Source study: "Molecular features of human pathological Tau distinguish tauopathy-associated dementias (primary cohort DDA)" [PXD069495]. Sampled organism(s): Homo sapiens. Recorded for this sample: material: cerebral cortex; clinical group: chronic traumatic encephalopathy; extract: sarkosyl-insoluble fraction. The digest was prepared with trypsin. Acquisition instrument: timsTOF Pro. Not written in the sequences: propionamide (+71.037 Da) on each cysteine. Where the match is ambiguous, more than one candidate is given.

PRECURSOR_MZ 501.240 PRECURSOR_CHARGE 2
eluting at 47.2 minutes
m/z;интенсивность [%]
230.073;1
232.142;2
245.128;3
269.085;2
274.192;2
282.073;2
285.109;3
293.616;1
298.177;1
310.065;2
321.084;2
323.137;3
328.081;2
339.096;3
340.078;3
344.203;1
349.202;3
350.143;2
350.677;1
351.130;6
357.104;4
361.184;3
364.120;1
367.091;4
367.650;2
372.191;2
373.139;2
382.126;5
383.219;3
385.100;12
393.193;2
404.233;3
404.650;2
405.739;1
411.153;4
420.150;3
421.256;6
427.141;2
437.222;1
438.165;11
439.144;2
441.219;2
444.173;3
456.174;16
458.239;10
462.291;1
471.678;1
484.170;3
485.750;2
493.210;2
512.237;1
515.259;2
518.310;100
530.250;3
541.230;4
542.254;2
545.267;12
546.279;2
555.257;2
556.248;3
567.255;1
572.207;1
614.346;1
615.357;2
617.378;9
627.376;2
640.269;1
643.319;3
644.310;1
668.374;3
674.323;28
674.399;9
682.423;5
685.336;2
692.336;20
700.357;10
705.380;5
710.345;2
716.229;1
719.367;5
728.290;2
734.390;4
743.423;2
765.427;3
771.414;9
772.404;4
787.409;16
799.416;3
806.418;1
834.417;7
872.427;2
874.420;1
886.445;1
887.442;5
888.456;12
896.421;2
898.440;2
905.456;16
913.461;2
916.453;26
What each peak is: [(421.256, "y3"), (518.310, "y4"), (617.378, "y5"), (674.399, "y6"), (771.414, "y7"), (886.445, "y8"), (328.081, "b3"), (385.100, "b4"), (484.170, "b5"), (728.290, "b7"), (404.233, "y3-NH3"), (310.065, "b3-H2O"), (367.091, "b4-H2O"), (357.104, "a4"), (456.174, "a5")]
Candidates:
- DDN(-nh3)GVPFVR: 75%
Observed mass: 1000.465 Da